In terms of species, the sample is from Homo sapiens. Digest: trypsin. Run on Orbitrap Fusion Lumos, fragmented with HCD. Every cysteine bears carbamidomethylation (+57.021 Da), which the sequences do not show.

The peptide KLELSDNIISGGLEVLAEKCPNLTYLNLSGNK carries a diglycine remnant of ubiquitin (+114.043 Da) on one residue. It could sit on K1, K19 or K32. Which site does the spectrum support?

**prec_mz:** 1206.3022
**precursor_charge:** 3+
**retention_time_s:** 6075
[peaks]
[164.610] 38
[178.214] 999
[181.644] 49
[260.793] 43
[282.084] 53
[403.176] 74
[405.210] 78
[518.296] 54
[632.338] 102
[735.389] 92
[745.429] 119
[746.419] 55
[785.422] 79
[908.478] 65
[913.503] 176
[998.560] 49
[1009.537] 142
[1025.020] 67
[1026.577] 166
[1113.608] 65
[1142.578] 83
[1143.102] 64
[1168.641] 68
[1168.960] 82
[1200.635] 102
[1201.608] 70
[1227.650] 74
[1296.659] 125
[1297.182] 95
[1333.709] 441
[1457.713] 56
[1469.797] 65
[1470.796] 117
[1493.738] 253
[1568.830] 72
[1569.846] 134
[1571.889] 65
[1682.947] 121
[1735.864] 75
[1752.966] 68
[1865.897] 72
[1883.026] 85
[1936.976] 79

The modification is located at K19, i.e. KLELSDNIISGGLEVLAEK[GG]CPNLTYLNLSGNK. For y7 at 745.429, y12 at 1333.709 and y13 at 1493.738, K19 gives a match and placement on K32 gives none. Ion(s) b14(2+) at 735.389, b8 at 913.503 and b9 at 1026.577: match for K19, no match for K1.

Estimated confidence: 0.99
Fragment annotation: 403.176 int(K[GG]C), 405.210 y4, 518.296 y5, 632.338 y6, 735.389 b14(2+), 745.429 y7, 908.478 y8, 913.503 b8, 1009.537 y9, 1025.020 y17(2+), 1026.577 b9, 1113.608 b10, 1142.578 b20(2+), 1200.635 precursor-NH3(3+), 1227.650 b12, 1333.709 y12, 1469.797 b14, 1493.738 y13, 1568.830 b15, 1569.846 b15 isotope, 1735.864 y14, 1752.966 b17